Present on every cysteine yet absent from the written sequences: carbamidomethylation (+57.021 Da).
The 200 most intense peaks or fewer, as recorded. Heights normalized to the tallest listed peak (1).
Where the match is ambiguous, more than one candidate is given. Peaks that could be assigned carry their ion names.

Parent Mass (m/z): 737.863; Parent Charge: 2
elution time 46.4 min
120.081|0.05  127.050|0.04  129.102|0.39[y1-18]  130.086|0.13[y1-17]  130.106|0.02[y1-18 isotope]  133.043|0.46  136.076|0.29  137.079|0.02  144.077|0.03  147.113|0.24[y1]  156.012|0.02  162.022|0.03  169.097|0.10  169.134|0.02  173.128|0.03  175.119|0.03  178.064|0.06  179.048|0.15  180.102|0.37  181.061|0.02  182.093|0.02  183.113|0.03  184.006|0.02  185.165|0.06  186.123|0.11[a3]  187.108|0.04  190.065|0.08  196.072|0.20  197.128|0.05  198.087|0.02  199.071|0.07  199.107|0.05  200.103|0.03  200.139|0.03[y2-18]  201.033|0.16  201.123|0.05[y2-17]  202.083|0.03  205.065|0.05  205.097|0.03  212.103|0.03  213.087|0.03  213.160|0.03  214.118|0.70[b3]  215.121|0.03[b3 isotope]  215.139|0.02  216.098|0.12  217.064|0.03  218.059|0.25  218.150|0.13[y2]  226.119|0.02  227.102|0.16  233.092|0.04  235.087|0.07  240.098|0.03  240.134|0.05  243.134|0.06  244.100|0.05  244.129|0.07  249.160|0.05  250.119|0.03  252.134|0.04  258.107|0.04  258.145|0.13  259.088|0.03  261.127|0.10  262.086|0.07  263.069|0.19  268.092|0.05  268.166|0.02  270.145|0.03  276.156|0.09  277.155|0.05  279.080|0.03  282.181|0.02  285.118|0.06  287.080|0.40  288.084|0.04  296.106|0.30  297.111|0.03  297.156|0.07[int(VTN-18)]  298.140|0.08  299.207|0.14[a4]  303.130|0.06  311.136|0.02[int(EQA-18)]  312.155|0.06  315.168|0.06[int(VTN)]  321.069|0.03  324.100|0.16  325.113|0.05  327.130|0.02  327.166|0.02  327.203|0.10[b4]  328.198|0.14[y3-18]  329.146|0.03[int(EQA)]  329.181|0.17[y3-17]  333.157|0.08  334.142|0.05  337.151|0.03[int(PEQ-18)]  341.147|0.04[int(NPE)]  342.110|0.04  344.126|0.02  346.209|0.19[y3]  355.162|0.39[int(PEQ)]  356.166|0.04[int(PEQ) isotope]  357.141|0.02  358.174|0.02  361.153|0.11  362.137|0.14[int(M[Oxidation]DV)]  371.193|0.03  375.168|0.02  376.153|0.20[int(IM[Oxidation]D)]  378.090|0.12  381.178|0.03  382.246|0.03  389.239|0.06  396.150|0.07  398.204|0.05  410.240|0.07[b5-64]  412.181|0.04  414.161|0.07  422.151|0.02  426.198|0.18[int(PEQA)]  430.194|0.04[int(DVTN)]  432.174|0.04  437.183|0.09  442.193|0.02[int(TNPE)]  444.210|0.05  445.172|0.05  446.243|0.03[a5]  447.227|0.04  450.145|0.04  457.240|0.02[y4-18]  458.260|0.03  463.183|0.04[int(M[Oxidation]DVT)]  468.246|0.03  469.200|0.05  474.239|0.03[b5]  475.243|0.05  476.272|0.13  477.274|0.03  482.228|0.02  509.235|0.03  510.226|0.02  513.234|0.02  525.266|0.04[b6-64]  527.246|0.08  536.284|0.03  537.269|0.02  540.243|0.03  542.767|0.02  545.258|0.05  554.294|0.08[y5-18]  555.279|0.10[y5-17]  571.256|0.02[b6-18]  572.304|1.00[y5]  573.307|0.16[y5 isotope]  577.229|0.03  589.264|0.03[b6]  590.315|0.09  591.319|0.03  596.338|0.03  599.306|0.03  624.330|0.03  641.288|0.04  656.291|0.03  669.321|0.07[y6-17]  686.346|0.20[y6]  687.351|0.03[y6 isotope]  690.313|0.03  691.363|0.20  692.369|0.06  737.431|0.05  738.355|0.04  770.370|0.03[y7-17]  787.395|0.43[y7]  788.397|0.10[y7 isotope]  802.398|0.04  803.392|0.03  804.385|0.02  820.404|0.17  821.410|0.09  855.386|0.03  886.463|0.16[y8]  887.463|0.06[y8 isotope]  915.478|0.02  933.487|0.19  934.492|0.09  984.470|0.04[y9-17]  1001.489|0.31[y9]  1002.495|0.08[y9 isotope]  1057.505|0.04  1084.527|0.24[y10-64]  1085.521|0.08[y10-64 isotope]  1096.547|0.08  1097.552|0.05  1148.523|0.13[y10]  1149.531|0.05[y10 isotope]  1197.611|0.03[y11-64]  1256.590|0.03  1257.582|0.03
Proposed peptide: GGVIM[Oxidation]DVTNPEQAK 99%
Modified residues: oxidation on M5
Molecular formula: C61H103N17O23S
Share of listed intensity explained: 44%
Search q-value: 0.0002
Source protein: Pyridoxal 5'-phosphate synthase subunit PdxS (pdxS, Q73QI7)
Species: Treponema denticola
Observed mass: 1473.711 Da
Order taken from the database: G1-V3, P10-E11
Likely co-fragmented peptide: GCCYLETNSLEK (2+), giving b2 218.059, y2 276.156, b3 378.090, y3 389.239, y4 476.272, y5 590.315, y6 691.363, y7 820.404, y8 933.487, y9 1096.547, y10 1256.590

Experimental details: The specimen is from Treponema denticola ATCC 35405. The sample: strain: ATCC 35405. enzyme=trypsin. Note that the instrument was Q Exactive.